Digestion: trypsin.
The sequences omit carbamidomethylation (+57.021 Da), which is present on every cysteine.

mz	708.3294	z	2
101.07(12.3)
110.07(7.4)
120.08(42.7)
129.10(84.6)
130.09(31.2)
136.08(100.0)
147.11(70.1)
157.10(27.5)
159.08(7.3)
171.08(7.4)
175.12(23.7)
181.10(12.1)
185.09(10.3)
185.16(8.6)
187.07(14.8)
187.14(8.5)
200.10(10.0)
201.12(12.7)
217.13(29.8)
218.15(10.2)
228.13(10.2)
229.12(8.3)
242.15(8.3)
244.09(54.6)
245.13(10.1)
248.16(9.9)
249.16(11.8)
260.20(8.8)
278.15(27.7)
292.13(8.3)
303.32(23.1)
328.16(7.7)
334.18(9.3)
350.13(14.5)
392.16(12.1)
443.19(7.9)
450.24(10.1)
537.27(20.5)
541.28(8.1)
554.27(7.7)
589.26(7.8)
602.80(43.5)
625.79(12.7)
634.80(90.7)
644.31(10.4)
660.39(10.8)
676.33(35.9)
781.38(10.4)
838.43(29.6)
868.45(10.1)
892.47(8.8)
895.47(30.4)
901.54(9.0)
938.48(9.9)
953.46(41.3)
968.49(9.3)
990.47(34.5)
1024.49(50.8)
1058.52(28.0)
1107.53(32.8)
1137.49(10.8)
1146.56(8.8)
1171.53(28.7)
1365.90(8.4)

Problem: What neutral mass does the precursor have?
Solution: It is 1414.644 Da, since (m/z − 1.00728) × 2 gives that value.

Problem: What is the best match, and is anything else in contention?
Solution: FPM(+15.99)ADSTLSTAMK
Confidence: 99%

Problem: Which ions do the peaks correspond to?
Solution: 120.08 imm. F, 129.10 y1-H2O, 130.09 y1-NH3, 147.11 y1, 217.13 a2, 245.13 b2, 278.15 y2, 328.16 b3-CH4SO, 392.16 b3, 450.24 y4, 537.27 y5, 602.80 y12-CH4SO 2+, 625.79 y12-H2O 2+, 634.80 y12 2+, 676.33 p-CH4SO 2+, 838.43 y8, 953.46 y9, 1024.49 y10, 1107.53 y11-CH4SO, 1171.53 y11

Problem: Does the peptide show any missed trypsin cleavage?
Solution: No site was missed.

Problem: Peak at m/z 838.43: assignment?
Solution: m/z 838.43: y8, the last 8 residues (STLSTAMK), charge 1+.

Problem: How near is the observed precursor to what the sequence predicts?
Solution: The expected m/z is 708.3309, making the error -2.1 ppm.

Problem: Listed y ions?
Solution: y1, y2, y4, y5, y8, y9, y10, y11 and y12.